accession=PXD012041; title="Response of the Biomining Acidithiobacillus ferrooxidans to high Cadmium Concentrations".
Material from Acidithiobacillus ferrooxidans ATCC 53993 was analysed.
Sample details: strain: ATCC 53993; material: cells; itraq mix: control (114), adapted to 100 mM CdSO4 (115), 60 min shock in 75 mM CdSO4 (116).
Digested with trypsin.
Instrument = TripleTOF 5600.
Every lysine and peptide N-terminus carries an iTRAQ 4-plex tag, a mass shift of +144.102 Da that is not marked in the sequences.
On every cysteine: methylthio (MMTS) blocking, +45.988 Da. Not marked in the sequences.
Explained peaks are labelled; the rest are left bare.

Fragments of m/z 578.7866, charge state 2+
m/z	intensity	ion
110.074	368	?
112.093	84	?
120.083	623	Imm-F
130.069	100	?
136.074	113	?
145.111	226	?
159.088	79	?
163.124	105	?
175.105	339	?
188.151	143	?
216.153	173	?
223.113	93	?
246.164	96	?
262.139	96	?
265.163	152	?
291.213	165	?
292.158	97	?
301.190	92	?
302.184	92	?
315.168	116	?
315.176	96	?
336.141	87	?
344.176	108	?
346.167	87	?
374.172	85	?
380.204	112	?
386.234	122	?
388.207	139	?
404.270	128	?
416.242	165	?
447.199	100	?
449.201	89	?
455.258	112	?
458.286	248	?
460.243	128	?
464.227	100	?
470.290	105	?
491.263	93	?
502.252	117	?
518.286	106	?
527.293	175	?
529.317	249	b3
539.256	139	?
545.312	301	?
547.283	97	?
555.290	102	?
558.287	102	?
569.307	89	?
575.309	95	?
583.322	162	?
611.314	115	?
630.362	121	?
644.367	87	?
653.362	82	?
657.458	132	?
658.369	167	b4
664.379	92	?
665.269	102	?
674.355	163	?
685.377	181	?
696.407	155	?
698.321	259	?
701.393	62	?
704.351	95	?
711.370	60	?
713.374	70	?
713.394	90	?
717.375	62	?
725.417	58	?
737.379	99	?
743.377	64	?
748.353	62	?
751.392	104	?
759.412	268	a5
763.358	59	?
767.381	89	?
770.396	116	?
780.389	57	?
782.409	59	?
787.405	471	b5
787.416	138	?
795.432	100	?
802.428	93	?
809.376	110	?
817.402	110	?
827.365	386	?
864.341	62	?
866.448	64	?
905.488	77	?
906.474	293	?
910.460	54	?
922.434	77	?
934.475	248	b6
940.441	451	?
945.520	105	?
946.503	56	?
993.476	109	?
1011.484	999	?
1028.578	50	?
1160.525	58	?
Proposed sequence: RLDEEFFG
Certainty: 85%
Not ruled out: none
Modifications: only the fixed ones
Elemental formula: C50[13C]3H77N12[15N]O16
Protein match: Restriction endonuclease (DN052_12140, A0A2W1K0U8)
Position in protein: 298-305
Species: Acidithiobacillus ferrooxidans
Stretches of unproven order: R1-D3, F7-G8